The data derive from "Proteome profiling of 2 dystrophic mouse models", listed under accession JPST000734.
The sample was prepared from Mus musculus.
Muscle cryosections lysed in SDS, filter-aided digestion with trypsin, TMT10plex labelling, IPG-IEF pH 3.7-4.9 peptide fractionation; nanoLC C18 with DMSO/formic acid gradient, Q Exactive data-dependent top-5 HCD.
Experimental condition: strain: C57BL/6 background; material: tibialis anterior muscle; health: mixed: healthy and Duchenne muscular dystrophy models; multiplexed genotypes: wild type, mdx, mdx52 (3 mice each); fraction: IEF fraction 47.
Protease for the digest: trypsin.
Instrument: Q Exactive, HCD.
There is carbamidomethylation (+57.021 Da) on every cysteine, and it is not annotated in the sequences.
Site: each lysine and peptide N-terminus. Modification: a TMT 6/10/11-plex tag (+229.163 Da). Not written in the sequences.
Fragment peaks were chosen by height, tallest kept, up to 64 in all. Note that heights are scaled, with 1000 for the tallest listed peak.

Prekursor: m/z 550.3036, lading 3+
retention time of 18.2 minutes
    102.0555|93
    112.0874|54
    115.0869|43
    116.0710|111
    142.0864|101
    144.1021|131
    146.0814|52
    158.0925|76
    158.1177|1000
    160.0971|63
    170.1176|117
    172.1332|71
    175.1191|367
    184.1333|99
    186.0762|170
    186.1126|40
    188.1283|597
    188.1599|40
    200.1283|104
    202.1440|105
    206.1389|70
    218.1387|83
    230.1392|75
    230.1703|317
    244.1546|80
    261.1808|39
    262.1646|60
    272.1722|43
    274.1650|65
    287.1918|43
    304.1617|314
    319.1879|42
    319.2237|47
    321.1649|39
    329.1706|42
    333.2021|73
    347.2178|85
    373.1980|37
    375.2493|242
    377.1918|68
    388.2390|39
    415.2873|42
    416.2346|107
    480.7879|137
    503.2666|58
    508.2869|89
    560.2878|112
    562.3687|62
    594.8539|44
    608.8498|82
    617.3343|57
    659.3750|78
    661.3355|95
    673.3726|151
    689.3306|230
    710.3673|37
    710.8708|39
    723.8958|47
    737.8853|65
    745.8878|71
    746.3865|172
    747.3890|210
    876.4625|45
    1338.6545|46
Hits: {"GESGELGKEER": "99%"}
Modifications: only the fixed ones | Calculated mass: 1647.8834 Da | Precursor mass error: +3.4 ppm | Intensity explained: 31% | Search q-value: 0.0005 | Source protein: Isoform 3 of Kinesin-like protein KIF1B (Kif1b, Q60575-3) | Protein positions: 893-903 | Taxon: Mus musculus
Peak annotations:
    102.0555|93 = Imm-E
    112.0874|54 = Imm-R-NH3
    115.0869|43 = ?
    116.0710|111 = ?
    142.0864|101 = ?
    144.1021|131 = ?
    146.0814|52 = ?
    158.0925|76 = y1-NH3
    158.1177|1000 = ?
    160.0971|63 = ?
    170.1176|117 = ?
    172.1332|71 = ?
    175.1191|367 = y1
    184.1333|99 = ?
    186.0762|170 = ?
    186.1126|40 = ?
    188.1283|597 = ?
    188.1599|40 = ?
    200.1283|104 = ?
    202.1440|105 = ?
    206.1389|70 = ?
    218.1387|83 = ?
    230.1392|75 = ?
    230.1703|317 = whole tag
    244.1546|80 = ?
    261.1808|39 = ?
    262.1646|60 = ?
    272.1722|43 = ?
    274.1650|65 = ?
    287.1918|43 = b1
    304.1617|314 = y2
    319.1879|42 = ?
    319.2237|47 = ?
    321.1649|39 = ?
    329.1706|42 = ?
    333.2021|73 = ?
    347.2178|85 = ?
    373.1980|37 = ?
    375.2493|242 = ?
    377.1918|68 = ?
    388.2390|39 = a2
    415.2873|42 = ?
    416.2346|107 = b2
    480.7879|137 = y6²⁺
    503.2666|58 = b3
    508.2869|89 = ?
    560.2878|112 = b4
    562.3687|62 = ?
    594.8539|44 = ?
    608.8498|82 = b8²⁺
    617.3343|57 = y9²⁺
    659.3750|78 = ?
    661.3355|95 = a5
    673.3726|151 = b9²⁺
    689.3306|230 = b5
    710.3673|37 = ?
    710.8708|39 = ?
    723.8958|47 = ?
    737.8853|65 = ?
    745.8878|71 = ?
    746.3865|172 = ?
    747.3890|210 = ?
    876.4625|45 = ?
    1338.6545|46 = ?